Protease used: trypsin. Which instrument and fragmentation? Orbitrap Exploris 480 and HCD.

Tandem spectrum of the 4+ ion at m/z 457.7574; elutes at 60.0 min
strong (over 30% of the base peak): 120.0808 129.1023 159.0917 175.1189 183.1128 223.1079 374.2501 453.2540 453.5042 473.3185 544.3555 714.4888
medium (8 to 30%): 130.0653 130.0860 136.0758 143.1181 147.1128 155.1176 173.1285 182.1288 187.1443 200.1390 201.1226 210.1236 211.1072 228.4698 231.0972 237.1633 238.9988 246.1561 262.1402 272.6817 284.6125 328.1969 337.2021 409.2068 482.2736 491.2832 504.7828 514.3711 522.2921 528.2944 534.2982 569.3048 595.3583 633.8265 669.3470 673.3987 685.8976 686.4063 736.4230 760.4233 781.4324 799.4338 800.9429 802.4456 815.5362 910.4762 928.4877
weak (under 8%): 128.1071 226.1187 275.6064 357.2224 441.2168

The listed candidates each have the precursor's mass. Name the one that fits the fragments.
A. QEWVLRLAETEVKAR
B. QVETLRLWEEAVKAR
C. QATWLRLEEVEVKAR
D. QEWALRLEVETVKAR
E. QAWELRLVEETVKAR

Which one? B, QVETLRLWEEAVKAR.

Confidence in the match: 99%
What each peak is:
  175.1189 y1
  246.1561 y2
  374.2501 y3
  473.3185 y4
  237.1633 y4²⁺
  544.3555 y5
  272.6817 y5²⁺
  673.3987 y6
  337.2021 y6²⁺
  802.4456 y7
  685.8976 y11²⁺
  736.4230 y12²⁺
  491.2832 y12³⁺
  800.9429 y13²⁺
  534.2982 y13³⁺
  528.2944 b13³⁺
  357.2224 y3-NH3
  328.1969 y6-H2O²⁺
  210.1236 b2-H2O
  211.1072 b2-NH3
  504.7828 b8-H2O²⁺
  569.3048 b9-H2O²⁺
  633.8265 b10-H2O²⁺
  669.3470 b11-H2O²⁺
  200.1390 a2
  453.2540 precursor-H2O⁴⁺
  453.5042 precursor-NH3⁴⁺
  231.0972 int ET
  159.0917 imm. W